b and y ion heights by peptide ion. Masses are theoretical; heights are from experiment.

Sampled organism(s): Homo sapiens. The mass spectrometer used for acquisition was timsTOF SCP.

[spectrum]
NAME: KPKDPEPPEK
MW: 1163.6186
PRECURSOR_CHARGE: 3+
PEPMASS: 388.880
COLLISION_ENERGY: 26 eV
Product m/z	rel_int	assignment
276.155	88	y2
348.190	26	b6²⁺
354.250	52	b3
373.208	35	y3
396.716	100	b7²⁺
469.277	63	b4
470.243	52	y8²⁺
470.261	79	y4
509.764	84	b9²⁺
518.769	95	y9²⁺
566.330	44	b5
599.304	44	y5
695.372	66	b6
696.356	49	y6
811.383	67	y7

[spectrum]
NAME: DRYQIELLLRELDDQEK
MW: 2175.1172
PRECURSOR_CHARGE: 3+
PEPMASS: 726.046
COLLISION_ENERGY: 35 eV
Product m/z	rel_int	assignment
276.155	91	y2
404.214	54	y3
459.738	63	b7²⁺
519.241	71	y4
572.822	66	b9²⁺
715.394	70	b11²⁺
747.352	27	y6
805.384	75	b6
829.449	100	b13²⁺
871.470	82	y14²⁺
886.963	46	b14²⁺
950.992	63	b15²⁺
1015.513	65	b16²⁺

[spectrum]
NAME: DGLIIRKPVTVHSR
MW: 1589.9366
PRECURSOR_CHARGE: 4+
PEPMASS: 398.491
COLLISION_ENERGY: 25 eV
Product m/z	rel_int	assignment
200.109	8	y3²⁺
262.151	12	y2
286.140	6	b3
300.167	9	y5²⁺
349.701	13	y6²⁺
398.227	12	y7²⁺
399.210	100	y3
399.224	4	b4
447.282	6	b8²⁺
462.275	12	y8²⁺
498.278	45	y4
540.325	16	y9²⁺
547.340	1	b10²⁺
596.867	36	y10²⁺
596.874	11	b11²⁺
599.326	81	y5
653.409	15	y11²⁺
668.409	11	b6
698.394	24	y6
795.447	14	y7
796.504	2	b7
923.542	6	y8

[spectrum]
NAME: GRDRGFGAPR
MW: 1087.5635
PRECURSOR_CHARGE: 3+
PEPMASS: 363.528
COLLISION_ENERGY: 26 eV
Product m/z	rel_int	assignment
271.643	23	b5²⁺
272.172	35	y2
274.153	15	y5²⁺
329.157	35	b3
343.209	45	y3
345.178	29	b6²⁺
373.688	88	b7²⁺
380.714	55	y7²⁺
400.230	100	y4
409.207	60	b8²⁺
438.228	68	y8²⁺
457.733	19	b9²⁺
485.258	13	b4
542.279	9	b5
547.299	42	y5
604.320	51	y6
689.348	19	b6
746.369	17	b7
817.406	16	b8

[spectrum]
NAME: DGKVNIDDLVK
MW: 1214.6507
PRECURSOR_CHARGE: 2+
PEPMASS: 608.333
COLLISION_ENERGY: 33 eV
Product m/z	rel_int	assignment
400.219	97	b4
474.292	79	y4
514.262	87	b5
589.319	100	y5
627.346	48	b6
702.403	37	y6
915.515	77	y8
970.484	81	b9

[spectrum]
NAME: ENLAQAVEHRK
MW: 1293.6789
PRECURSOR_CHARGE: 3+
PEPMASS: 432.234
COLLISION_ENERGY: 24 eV
Product m/z	rel_int	assignment
334.696	100	y5²⁺
370.214	55	y6²⁺
440.273	23	y3
469.762	66	y8²⁺
526.304	69	y9²⁺
569.315	34	y4
583.325	49	y10²⁺
668.384	27	y5
739.421	55	y6
867.480	17	y7

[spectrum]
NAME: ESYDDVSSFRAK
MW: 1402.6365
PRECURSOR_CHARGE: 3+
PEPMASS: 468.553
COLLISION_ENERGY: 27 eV
Product m/z	rel_int	assignment
304.679	9	y5²⁺
348.195	7	y6²⁺
397.730	43	y7²⁺
455.243	66	y8²⁺
512.757	100	y9²⁺
521.319	32	y4
594.288	36	y10²⁺
608.352	41	y5
610.199	15	b5
637.804	27	y11²⁺
695.383	56	y6
794.452	18	y7
909.479	14	y8
1024.506	26	y9

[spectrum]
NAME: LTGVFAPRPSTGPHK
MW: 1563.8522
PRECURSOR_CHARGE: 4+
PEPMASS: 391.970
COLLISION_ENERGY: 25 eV
Product m/z	rel_int	assignment
438.246	48	y4
488.770	100	y9²⁺
524.288	65	y10²⁺
539.294	84	y5
597.823	83	y11²⁺
647.357	56	y12²⁺
675.867	15	y13²⁺
723.378	26	y7
879.480	59	y8

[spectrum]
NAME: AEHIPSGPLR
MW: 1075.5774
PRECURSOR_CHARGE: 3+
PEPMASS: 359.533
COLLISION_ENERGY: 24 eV
Product m/z	rel_int	assignment
288.203	84	y2
338.146	89	b3
385.256	76	y3
442.277	68	y4
451.230	54	b4
529.309	100	y5
626.362	31	y6

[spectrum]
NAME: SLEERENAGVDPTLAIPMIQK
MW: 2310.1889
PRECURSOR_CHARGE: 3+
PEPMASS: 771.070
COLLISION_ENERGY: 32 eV
Product m/z	rel_int	assignment
275.171	46	y2
400.739	59	y7²⁺
429.701	46	b7²⁺
465.220	33	b8²⁺
493.731	31	b9²⁺
543.265	59	b10²⁺
556.331	63	y10²⁺
600.778	47	b11²⁺
613.844	38	y11²⁺
616.349	100	y5
649.305	41	b12²⁺
699.828	40	b13²⁺
729.433	37	y6
756.370	37	b14²⁺
791.889	32	b15²⁺
800.470	51	y7
913.554	31	y8
929.432	23	b8
986.454	21	b9
1014.602	28	y9
1085.522	31	b10
1111.654	14	y10
1112.586	43	y20²⁺
1200.549	14	b11